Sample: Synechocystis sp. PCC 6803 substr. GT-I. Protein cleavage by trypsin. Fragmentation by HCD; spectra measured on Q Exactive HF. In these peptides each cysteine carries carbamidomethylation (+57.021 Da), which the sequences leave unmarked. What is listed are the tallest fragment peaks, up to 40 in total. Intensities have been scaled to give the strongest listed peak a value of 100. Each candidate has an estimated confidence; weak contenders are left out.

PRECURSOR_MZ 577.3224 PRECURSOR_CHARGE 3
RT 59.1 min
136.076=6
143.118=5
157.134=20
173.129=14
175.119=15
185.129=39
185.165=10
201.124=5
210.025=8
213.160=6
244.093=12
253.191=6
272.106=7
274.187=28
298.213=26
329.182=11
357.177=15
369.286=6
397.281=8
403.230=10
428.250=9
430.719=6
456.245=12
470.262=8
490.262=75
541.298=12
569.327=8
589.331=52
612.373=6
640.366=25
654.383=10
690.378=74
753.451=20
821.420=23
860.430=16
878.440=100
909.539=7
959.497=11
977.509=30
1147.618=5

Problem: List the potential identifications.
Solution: IALVN[Deamidated]AGIVGMTVSEVR - 0.95

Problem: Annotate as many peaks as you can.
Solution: {"157.13": "a2+", "173.13": "internal-TV-CO", "175.12": "y1+", "185.13": "b2+", "185.17": "internal-LV-CO", "201.12": "internal-TV", "213.16": "internal-LV", "244.09": "internal-N[Deamidated]AG", "274.19": "y2+", "298.21": "b3+", "357.18": "internal-N[Deamidated]AGI", "369.29": "a4+", "397.28": "b4+", "403.23": "y3+", "430.72": "y8-H2O++", "490.26": "y4+", "589.33": "y5+", "612.37": "a7+", "640.37": "b7+", "690.38": "y6+", "753.45": "b8+", "821.42": "y7+", "860.43": "y8-H2O+", "878.44": "y8+", "909.54": "b10+", "959.50": "y9-H2O+", "977.51": "y9+", "1147.62": "y11+"}

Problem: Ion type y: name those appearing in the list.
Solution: y1, y2, y3, y4, y5, y6, y7, y8, y9 and y11.

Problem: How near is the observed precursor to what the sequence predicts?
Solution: From the calculated m/z, 577.3221, an error of +0.6 ppm follows.

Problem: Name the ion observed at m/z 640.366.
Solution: It is b7+ at m/z 640.366: the first 7 residues (IALVNAG), charge 1+.